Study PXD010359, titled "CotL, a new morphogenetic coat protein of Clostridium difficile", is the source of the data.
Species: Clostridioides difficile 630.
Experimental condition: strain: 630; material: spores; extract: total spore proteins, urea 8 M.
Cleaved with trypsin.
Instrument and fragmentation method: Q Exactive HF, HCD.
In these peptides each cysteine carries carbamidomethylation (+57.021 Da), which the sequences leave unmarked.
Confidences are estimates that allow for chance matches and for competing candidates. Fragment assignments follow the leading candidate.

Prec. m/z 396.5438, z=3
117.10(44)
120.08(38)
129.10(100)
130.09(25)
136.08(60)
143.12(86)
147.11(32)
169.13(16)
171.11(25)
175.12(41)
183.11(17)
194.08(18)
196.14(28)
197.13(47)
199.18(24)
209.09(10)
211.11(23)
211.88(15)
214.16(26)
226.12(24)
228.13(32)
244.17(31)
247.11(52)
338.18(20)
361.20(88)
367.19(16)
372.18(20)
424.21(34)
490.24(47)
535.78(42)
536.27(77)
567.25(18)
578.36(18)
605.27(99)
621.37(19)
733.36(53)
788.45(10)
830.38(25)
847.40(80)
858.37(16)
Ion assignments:
m/z 175.12: y(1) +R
m/z 361.20: y(2) +W
m/z 490.24: y(3) +E
m/z 605.27: y(4) +D
m/z 733.36: y(5) +K
m/z 367.19: y(5)^2
m/z 847.40: y(6) +N
m/z 424.21: y(6)^2
m/z 228.13: b(2) +VQ
m/z 830.38: y(6)-NH3
m/z 535.78: y(8)-H2O^2
m/z 536.27: y(8)-NH3^2
m/z 211.11: b(2)-NH3
Sequences that fit:
1) VQINKDEWR (99%)
Modified residues: none | Elemental formula: C52H82N16O16 | Calculated mass: 1186.6095 Da | Error: +0.1 ppm | Share of listed intensity explained: 44% | Protein match: Electron transfer flavoprotein subunit alpha (etfA4, Q18B32) | Position in protein: 62-70 | Taxon: Clostridioides difficile | Residues whose order the peaks leave open: V1-Q2